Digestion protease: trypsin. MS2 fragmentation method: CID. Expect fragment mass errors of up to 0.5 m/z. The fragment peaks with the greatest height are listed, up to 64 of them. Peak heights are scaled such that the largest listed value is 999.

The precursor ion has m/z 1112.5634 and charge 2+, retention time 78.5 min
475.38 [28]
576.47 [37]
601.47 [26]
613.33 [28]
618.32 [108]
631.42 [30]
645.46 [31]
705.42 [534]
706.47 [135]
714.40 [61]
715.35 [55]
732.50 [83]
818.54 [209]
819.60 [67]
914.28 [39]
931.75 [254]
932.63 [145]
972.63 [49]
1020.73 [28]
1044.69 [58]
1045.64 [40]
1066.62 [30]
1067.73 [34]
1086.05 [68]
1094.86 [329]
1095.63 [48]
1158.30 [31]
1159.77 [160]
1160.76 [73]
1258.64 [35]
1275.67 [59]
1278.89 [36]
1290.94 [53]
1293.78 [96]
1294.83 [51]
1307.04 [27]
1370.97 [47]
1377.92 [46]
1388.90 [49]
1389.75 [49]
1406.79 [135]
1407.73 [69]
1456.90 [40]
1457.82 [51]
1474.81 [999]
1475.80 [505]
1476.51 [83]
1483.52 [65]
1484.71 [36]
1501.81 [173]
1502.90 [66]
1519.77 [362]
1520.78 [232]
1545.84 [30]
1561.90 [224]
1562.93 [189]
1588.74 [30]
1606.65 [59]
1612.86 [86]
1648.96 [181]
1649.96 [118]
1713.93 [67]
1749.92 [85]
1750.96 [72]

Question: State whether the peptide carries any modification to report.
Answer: None.

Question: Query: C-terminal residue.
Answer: Arginine, R.

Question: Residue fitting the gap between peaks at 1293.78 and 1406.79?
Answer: For a gap of 113.01, the match is leucine or isoleucine (L/I), with residue mass 113.08.

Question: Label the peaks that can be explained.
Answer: {"475.38": "b4", "576.47": "b5", "601.47": "y5-NH3", "618.32": "y5", "645.46": "b6-H2O", "705.42": "y6", "706.47": "y6 M+1", "732.50": "b7-H2O", "818.54": "y7", "931.75": "y8", "932.63": "y8 M+1", "972.63": "y18-H2O^2", "1044.69": "y9", "1045.64": "y9 M+1", "1159.77": "y10", "1160.76": "y10 M+1", "1275.67": "b12-H2O", "1293.78": "b12", "1294.83": "b12 M+1", "1377.92": "y12", "1388.90": "b13-H2O", "1389.75": "b13-NH3", "1406.79": "b13", "1407.73": "b13 M+1", "1456.90": "y13-H2O", "1457.82": "y13-NH3", "1474.81": "y13", "1475.80": "y13 M+1", "1501.81": "b14-H2O", "1502.90": "b14-H2O M+1", "1519.77": "b14", "1520.78": "b14 M+1", "1561.90": "y14", "1562.93": "y14 M+1", "1648.96": "y15", "1649.96": "y15 M+1", "1749.92": "y16", "1750.96": "y16 M+1"}

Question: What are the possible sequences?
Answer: DFVLTSSPSMDILISSNLER, 99%